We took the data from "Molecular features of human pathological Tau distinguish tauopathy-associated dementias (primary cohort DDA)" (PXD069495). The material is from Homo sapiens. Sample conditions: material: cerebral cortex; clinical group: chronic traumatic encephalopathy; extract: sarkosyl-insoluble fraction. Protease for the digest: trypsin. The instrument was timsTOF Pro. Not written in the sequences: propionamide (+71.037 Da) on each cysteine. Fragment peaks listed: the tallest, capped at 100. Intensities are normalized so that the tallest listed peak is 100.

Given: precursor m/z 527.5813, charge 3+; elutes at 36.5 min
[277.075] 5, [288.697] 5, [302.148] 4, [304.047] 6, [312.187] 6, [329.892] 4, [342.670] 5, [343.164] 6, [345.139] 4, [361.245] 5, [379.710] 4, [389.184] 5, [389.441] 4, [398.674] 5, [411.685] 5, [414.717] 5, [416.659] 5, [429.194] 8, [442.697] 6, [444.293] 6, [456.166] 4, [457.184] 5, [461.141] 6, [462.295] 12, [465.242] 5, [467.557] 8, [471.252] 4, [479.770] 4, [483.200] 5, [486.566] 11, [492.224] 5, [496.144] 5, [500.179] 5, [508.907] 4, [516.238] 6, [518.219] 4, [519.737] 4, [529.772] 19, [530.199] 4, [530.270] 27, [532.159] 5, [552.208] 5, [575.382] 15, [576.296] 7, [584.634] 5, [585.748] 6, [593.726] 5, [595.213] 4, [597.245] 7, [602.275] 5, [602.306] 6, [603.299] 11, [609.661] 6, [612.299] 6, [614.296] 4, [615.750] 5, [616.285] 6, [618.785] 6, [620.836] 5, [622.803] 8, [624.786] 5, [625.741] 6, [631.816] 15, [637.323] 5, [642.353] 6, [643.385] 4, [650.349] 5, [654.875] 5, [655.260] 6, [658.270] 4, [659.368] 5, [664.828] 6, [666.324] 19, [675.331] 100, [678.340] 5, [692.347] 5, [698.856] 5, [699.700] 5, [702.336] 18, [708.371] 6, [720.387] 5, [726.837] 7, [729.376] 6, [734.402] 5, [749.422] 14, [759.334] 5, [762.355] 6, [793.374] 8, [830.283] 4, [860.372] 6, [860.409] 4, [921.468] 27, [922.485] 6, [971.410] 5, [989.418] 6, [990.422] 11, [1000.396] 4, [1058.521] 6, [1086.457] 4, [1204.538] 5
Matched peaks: 675.33 is y12(2+), 921.47 is y8, 529.77 is y9(2+), 666.32 is y12-H2O(2+), 631.82 is y11(2+), 575.38 is y5, 749.42 is y6, 462.30 is y4, 603.30 is y10(2+), 622.80 is y11-H2O(2+), 762.36 is y13(2+), 1058.52 is y9, 416.66 is b8(2+), 457.18 is internal FHGD, 361.25 is y3, 389.18 is internal CLT, 658.27 is b12-H2O(2+)
Peptide: GCSGFHGDCLTLTK
Confidence: near certain, 99%
Not ruled out: n/a
Calculated monoisotopic mass: 1579.7123 Da; Precursor mass error: +6.2 ppm; Observed mass: 1579.722 Da; Termini: one end was not made by the enzyme; Order not shown by the fragments: G7-D8, L12-K14